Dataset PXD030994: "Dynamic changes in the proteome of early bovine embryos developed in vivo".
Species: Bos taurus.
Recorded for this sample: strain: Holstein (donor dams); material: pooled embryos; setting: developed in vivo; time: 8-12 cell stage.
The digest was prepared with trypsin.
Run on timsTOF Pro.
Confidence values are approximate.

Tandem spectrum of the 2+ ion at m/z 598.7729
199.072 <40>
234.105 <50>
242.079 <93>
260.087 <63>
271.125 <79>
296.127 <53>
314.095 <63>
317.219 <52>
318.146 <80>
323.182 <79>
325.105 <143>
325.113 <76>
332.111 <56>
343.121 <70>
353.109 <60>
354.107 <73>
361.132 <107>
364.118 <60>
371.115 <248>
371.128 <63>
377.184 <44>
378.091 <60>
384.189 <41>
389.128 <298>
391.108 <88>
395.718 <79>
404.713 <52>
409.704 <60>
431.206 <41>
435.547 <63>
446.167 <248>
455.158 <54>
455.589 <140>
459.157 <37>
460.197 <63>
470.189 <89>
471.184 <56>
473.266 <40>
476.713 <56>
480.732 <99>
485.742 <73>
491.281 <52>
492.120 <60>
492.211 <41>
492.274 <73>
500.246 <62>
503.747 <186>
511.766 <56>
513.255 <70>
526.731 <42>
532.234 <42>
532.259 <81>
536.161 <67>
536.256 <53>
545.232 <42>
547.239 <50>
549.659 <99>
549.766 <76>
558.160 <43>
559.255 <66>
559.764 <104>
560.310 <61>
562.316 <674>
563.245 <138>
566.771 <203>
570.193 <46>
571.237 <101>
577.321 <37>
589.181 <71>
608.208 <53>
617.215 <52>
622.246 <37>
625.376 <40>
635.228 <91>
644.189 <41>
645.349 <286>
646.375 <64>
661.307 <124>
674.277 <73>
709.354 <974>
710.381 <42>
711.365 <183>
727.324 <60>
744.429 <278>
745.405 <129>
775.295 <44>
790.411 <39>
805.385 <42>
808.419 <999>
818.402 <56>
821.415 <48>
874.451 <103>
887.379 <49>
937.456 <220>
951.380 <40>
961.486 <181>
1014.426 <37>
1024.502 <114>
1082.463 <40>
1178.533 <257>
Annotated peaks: y3 = 317.219 | y5 = 491.281 | y6 = 562.316 | y7 = 709.354 | y8 = 808.419 | y8++ = 404.713 | y9 = 937.456 | y10 = 1024.502 | b3 = 260.087 | b4 = 389.128 | b6 = 635.228 | b10 = 951.380 | y5-H2O = 473.266 | y8-H2O = 790.411 | y10-H2O++ = 503.747 | b3-H2O = 242.079 | b4-H2O = 371.115 | b5-H2O = 470.189 | b6-CH4SO = 571.237 | b6-H2O = 617.215 | b8-H2O = 775.295 | a4 = 361.132 | internal DSE-H2O = 314.095 | internal VM(ox)A = 318.146 | internal DSE = 332.111
Plausible peptides:
1) GDSEVM(ox)ASSAVK 0.99
Elemental formula: C47H81N13O21S
Calculated mass: 1195.5391 Da
Precursor mass error: -6.5 ppm
Matched intensity: 44%
Cleavages seen: 8 of 11
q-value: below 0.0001
Observed mass: 1195.531 Da